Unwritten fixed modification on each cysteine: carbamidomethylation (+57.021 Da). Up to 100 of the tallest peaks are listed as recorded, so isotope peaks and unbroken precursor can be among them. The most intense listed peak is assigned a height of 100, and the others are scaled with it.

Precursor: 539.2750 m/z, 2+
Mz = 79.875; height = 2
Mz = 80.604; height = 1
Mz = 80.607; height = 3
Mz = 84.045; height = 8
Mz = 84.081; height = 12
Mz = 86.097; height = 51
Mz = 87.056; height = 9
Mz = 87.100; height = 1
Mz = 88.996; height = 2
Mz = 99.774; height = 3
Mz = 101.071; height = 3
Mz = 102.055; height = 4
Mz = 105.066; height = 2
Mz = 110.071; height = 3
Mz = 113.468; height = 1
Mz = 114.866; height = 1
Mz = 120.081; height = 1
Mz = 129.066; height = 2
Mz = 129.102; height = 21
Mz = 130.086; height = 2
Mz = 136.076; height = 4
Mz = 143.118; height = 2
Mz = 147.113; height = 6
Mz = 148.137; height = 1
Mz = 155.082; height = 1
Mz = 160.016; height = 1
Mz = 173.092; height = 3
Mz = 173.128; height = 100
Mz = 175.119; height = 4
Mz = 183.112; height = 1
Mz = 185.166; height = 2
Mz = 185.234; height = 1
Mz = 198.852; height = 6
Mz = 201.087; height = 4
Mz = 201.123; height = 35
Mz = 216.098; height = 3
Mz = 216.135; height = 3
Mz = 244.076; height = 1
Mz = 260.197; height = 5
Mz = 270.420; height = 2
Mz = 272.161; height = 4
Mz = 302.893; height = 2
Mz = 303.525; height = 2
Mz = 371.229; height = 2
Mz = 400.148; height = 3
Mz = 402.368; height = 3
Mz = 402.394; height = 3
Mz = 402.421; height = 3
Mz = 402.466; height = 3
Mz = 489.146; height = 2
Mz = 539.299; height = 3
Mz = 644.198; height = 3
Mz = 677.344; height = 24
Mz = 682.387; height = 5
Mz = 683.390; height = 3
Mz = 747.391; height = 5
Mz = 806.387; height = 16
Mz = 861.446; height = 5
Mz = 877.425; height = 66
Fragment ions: 147.113 (y1); 260.197 (y2); 677.344 (y6); 806.387 (y7); 877.425 (y8); 201.123 (b2); 272.161 (b3); 129.102 (y1-H2O); 130.086 (y1-NH3); 371.229 (y3-H2O); 183.112 (b2-H2O); 173.128 (a2); 173.092 (internal AE-CO); 201.087 (internal AE); 84.045 (imm(E-H2O)); 84.081 (imm(K-NH3)); 86.097 (imm(L/I)); 87.056 (imm(N)); 102.055 (imm(E)); 87.100 (imm(L/I) 13C)
Call: SLAESNSELK
ID confidence: 99%
Could also be: none
Chemical formula: C44H76N12O19; Calculated monoisotopic mass: 1076.5350 Da; Explained intensity: 78%; Bonds covered: 5 of 9; Source protein: YTH domain-containing protein (G4VB52); Order taken from the database: S1-L2, S5-E8

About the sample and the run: This one is from Schistosoma mansoni. Experimental condition: material: esophageal fragment; time: adult, 45 days after mouse infection. Proteins were subjected to digestion with trypsin.